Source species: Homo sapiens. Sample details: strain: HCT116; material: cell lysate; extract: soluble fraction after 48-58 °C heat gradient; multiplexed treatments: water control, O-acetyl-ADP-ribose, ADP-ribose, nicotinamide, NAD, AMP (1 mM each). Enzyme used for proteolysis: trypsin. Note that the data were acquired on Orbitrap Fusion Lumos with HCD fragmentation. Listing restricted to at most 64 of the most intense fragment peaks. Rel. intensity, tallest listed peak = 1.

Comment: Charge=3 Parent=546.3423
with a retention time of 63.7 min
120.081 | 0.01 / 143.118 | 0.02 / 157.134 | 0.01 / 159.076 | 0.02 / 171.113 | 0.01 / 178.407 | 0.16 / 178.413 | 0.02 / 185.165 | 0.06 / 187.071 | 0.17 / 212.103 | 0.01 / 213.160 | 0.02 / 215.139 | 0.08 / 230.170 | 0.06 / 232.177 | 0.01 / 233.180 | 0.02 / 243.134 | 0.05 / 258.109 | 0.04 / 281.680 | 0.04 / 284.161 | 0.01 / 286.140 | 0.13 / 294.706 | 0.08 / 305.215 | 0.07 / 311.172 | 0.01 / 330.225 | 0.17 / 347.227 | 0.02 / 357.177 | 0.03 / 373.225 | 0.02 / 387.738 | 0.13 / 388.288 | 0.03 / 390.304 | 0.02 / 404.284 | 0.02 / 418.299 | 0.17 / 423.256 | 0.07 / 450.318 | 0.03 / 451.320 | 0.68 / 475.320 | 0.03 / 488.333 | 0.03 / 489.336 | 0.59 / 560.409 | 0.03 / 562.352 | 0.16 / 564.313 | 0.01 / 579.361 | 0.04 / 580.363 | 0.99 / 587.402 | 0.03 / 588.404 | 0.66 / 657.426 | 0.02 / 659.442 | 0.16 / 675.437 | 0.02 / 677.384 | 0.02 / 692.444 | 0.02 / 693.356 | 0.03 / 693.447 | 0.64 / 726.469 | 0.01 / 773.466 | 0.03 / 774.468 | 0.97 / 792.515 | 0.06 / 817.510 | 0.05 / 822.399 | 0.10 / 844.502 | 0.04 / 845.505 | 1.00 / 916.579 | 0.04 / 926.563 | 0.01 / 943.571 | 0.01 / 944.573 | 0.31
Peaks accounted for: 451.320 is y1 +K[+304.2071] | 580.363 is y2 +E | 693.447 is y3 +I | 347.227 is y3(2+) | 792.515 is y4 +V | 418.299 is b1 +[+304.2071]-L | 489.336 is b2 +A | 588.404 is b3 +V | 659.442 is b4 +A | 774.468 is b5 +D | 845.505 is b6 +A | 944.573 is b7 +V | 562.352 is y2-18 | 281.680 is y2-18(2+) | 675.437 is y3-18 | 926.563 is b7-18 | 390.304 is a1 | 560.409 is a3 | 817.510 is a6 | 916.579 is a7 | 143.118 is internal-AV-28 | 159.076 is internal-AD-28 | 171.113 is internal-AV | 185.165 is internal-VI-28 | 187.071 is internal-AD | 213.160 is internal-VI | 215.139 is internal-IE-28 | 243.134 is internal-IE | 258.109 is internal-ADA | 286.140 is internal-VAD | 357.177 is internal-AVAD | 305.215 is cleaved tag
Best match: [+304.2071]-LAVADAVIEK[+304.2071]
Conf.: very strong, 99%
Matched intensity: 85%
Backbone bonds with an ion: 9 of 9
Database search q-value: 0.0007
Taxon: Homo sapiens
Neutral mass: 1636.005 Da
Order taken from the database: none